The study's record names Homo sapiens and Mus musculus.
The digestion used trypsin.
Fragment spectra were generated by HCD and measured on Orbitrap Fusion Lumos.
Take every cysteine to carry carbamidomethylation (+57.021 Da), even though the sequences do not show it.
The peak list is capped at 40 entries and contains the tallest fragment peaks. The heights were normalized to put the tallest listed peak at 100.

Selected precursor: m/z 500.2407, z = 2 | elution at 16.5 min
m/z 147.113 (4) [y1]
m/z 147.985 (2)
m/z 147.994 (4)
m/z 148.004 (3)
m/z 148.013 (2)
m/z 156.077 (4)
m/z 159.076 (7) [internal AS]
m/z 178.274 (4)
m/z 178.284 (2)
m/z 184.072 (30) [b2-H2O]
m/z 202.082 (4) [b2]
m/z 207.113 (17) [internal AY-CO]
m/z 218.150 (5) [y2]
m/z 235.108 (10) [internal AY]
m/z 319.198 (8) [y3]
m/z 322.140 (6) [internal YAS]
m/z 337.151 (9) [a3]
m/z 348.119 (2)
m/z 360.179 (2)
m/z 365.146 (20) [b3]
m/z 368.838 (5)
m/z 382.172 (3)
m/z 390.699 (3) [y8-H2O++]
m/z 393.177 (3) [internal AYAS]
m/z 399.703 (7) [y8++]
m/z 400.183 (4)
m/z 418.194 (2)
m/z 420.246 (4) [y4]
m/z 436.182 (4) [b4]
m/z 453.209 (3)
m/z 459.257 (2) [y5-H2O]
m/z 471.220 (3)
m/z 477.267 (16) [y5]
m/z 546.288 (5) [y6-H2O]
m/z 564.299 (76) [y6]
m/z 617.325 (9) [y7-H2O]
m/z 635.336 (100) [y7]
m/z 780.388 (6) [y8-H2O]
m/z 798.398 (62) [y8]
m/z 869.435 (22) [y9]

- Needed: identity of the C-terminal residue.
  K, that is, lysine.

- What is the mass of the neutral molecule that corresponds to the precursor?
  998.467 Da; that is (m/z − 1.00728) times 2.

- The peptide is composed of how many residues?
  10 residues long.

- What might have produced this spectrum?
  1. [Carbamyl]-SAYASGTTAK | 90%

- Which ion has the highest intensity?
  m/z 635.336, ion y7, the last 7 residues (ASGTTAK), charge 1+.

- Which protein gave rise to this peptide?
  Afadin (AFDN, P55196, Homo sapiens), residues 1187 to 1196.